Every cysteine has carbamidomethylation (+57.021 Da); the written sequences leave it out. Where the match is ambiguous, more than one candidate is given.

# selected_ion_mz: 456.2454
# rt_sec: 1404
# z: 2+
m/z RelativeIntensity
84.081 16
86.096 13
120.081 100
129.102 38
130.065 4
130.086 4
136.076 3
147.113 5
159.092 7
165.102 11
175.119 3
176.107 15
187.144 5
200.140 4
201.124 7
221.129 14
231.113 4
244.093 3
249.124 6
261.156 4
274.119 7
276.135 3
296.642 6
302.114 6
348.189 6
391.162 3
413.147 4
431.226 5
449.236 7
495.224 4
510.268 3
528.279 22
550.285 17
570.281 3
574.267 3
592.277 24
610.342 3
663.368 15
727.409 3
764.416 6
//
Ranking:
#1 FTITTSNK (99%)
Mods: none
Formula: C40H66N10O14
Intensity explained: 63%
Bonds covered: 7 of 7
Source protein: Signal peptidase complex subunit 3 (KIW84_055731, A0A9D4WYY2)
Residues: 113-120
Neutral mass: 910.476 Da
Residues the ladder does not order: none
Peak identities:
120.081 → immonium F
129.102 → y1-H2O
550.285 → y5
84.081 → immonium K-NH3
663.368 → y6
221.129 → a2
86.096 → immonium L/I
449.236 → y4
764.416 → y7
249.124 → b2
348.189 → y3
147.113 → y1
431.226 → y4-H2O
261.156 → y2
231.113 → b2-H2O
130.086 → y1-NH3

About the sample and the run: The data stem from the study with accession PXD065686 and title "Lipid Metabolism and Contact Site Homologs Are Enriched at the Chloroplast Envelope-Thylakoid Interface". Source organism: Lathyrus oleraceus. The sample: material: chloroplast membrane fraction; extract: sucrose gradient membrane fraction, in-gel tryptic digest. Proteins were cut into peptides with trypsin. Data acquired on Orbitrap Eclipse.